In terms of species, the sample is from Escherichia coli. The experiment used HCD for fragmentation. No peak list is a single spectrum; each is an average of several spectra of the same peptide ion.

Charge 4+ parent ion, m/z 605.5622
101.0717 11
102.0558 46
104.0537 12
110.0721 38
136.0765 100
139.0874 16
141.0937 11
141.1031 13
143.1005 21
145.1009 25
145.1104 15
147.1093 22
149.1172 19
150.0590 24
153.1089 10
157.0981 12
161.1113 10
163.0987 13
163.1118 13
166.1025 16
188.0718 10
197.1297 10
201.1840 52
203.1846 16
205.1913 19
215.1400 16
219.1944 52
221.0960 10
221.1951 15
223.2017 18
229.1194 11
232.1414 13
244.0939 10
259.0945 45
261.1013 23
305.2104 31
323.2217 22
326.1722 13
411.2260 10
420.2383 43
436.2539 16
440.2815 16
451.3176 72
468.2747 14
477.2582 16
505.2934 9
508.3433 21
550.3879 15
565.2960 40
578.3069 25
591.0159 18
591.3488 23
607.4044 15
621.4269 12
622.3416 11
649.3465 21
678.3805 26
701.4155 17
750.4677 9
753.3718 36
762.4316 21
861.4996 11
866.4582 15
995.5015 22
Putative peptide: (itraq8)-MEIYENENDQVEAVK(itraq8), 99%
Modified residues: an iTRAQ 8-plex tag on the N-terminus and an iTRAQ 8-plex tag on K15
Elemental formula: C90[13C]14H167N25[15N]2O36S
Monoisotopic mass: 2418.2198 Da
Share of listed intensity explained: 28%
Cleavages seen: 7 of 14
Source protein: Ancillary SecYEG translocon subunit (yfgM, P76576)
Location: 1-15
Organism: Escherichia coli
Identified fragments:
136.0765  imm(Y)
451.3176  y1
102.0558  imm(E)
565.2960  b2
305.2104  cleaved tag
678.3805  b3
436.2539  b1
550.3879  y2
621.4269  y3
104.0537  imm(M)
101.0717  imm(Q)
750.4677  y4